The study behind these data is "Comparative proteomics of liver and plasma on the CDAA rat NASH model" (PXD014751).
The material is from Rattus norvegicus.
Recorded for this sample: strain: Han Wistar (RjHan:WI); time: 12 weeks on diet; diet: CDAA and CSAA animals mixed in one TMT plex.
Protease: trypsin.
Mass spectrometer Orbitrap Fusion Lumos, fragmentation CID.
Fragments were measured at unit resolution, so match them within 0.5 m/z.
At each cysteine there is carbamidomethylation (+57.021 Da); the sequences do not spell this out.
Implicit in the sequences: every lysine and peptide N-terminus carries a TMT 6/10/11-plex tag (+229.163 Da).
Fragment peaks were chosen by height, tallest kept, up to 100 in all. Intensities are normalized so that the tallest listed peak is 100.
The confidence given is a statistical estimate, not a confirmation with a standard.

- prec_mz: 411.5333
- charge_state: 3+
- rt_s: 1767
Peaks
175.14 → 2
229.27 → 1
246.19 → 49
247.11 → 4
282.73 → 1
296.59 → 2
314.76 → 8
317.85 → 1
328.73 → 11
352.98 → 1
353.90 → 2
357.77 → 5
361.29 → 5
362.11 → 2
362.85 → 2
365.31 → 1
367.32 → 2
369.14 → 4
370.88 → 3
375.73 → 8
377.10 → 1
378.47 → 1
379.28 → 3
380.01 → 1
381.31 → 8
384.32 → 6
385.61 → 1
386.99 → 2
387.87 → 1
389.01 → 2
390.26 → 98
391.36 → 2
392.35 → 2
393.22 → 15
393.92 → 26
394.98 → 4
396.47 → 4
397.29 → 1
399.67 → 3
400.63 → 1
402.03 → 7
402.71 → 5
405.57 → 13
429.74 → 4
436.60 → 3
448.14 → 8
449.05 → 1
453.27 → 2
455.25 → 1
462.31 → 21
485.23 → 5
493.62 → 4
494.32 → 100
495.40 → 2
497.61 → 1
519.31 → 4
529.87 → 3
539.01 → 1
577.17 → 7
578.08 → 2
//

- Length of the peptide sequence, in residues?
  The peptide is 9 residues long.

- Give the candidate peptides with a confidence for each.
  #1 M[+15.9949]AAHESDAR: 0.99

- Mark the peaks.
  y1 (175.14) | y2 (246.19) | b4^2 (328.73) | y6^2 (357.77) | y3 (361.29) | y3 isotope (362.11) | y7^2 or b5^2 (393.22) | prec-H2O^3 (405.57) | b7^2 (494.32) | b3 (519.31) | y5 (577.17) | y5 isotope (578.08)

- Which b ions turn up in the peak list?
  b3, b4 and b7.

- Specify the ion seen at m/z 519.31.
  Ion b3 is the peak at m/z 519.31: the first 3 residues (MAA), charge 1+.

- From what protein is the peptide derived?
  Eukaryotic translation initiation factor 3 subunit C (Eif3c, B5DFC8), residues 696 to 704; it is shared, with other genes numbering 1.